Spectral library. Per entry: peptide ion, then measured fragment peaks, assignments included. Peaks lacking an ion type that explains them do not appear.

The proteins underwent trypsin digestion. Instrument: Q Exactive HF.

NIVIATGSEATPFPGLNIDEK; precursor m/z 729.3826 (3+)
120.081 176 immonium F
129.102 112 y1-H2O
130.086 69 y1-NH3
155.081 85 int. PG
173.092 51 int. AT
185.165 95 int. IV-CO
200.139 999 a2
213.159 134 int. IV
217.134 306 int. PF-CO
228.134 574 b2
245.078 49 int. DE
245.127 125 int. PF
258.144 115 y2-H2O
268.166 101 int. PGL
276.154 117 y2
327.203 426 b3
382.208 188 int. PGLN
391.181 100 y3
440.288 102 b4
495.290 182 int. PGLNI
504.273 56 y4
610.322 216 int. PGLNID
618.305 138 y5
731.384 57 y6
788.417 64 y7
867.445 69 b9-H2O
885.467 776 b9
1032.544 71 y9
1129.589 220 y10
Confidence: firm